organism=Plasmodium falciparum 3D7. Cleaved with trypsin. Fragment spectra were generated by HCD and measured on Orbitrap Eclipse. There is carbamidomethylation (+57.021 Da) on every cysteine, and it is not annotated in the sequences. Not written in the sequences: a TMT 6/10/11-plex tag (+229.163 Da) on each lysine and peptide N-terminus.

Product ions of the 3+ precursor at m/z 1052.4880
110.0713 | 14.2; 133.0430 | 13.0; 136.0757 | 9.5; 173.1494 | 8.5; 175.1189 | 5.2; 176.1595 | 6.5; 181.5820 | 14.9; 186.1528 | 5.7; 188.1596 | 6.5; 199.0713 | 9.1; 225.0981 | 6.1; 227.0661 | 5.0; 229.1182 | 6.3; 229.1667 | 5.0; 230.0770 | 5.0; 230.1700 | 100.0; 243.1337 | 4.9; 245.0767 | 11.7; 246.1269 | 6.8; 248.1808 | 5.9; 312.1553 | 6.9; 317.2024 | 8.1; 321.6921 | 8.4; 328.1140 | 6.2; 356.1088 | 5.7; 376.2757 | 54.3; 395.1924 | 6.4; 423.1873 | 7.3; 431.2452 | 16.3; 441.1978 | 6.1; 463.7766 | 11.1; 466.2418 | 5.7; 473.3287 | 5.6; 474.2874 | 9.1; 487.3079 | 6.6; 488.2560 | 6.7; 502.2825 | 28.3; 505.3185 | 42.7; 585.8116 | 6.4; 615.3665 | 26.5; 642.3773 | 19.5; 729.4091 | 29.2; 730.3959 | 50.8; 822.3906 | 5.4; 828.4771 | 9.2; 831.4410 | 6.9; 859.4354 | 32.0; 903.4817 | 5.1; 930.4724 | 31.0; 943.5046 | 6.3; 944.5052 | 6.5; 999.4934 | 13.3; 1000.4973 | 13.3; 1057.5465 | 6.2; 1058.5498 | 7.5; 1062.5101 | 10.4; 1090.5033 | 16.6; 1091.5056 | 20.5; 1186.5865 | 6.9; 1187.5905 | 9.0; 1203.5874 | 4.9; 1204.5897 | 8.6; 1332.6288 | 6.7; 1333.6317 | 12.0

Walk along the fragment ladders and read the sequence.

Precursor m/z 1052.4880, charge 3+, neutral mass 3154.442 Da.

The y series is read from the C-terminus and starts from water plus a proton (19.018):
y1 376.2757: +357.2579 = K(+229.16)
y2 505.3185: +129.0428 = E
y3 642.3773: +137.0588 = H
y4 729.4091: +87.0318 = S
y5 828.4771: +99.0680 = V
y6 943.5046: +115.0275 = D
y7 1057.5465: +114.0419 = N
y8 1186.5865: +129.0400 = E
Last y -> MH+ (whole peptide): 1968.86 = a stretch that the mass alone does not identify

b ladder (N-terminus first), start = proton (1.007):
b1 317.2024: +316.1951 = S with the terminal +229.16
b2 431.2452: +114.0428 = N
b3 502.2825: +71.0373 = A
b4 615.3665: +113.0840 = L/I
b5 730.3959: +115.0294 = D
b6 859.4354: +129.0395 = E
b7 930.4724: +71.0370 = A
b8 1090.5033: +160.0309 = C(+57.02)
b9 1203.5874: +113.0841 = L/I
b10 1332.6288: +129.0414 = E

b 1332.6288 plus y 1186.5865 differs from the neutral mass plus two protons by 637.24 = a stretch that the mass alone does not identify

From these steps alone: SNALDEACLE[gap 637.24]ENDVSHEK. Mass does not tell L from I, so L stands for either.

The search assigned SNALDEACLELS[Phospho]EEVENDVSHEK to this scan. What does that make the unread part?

Gap 637.24 -> LS[Phospho]EEV (637.236)
Calculated mass 3154.442 Da; observed 3154.442 Da.

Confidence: confident, 99%
Fragment assignments: 376.2757 [y(1)], 505.3185 [y(2)], 642.3773 [y(3)], 321.6921 [y(3)++], 729.4091 [y(4)], 828.4771 [y(5)], 943.5046 [y(6)], 1057.5465 [y(7)], 1186.5865 [y(8)], 317.2024 [b(1)], 431.2452 [b(2)], 502.2825 [b(3)], 615.3665 [b(4)], 730.3959 [b(5)], 859.4354 [b(6)], 930.4724 [b(7)], 1090.5033 [b(8)], 1203.5874 [b(9)], 1332.6288 [b(10)], 487.3079 [y(2)-H2O], 474.2874 [a(3)], 831.4410 [a(6)], 1062.5101 [a(8)], 225.0981 [int SH], 227.0661 [int DE-H2O], 229.1182 [int LD], 230.0770 [int ND], 243.1337 [int LE], 245.0767 [int DE], 110.0713 [imm. H], 133.0430 [imm. C(cam)], 230.1700 [tag ion], 944.5052 [y(6) 13C], 1058.5498 [y(7) 13C], 1091.5056 [b(8) 13C], 1187.5905 [y(8) 13C]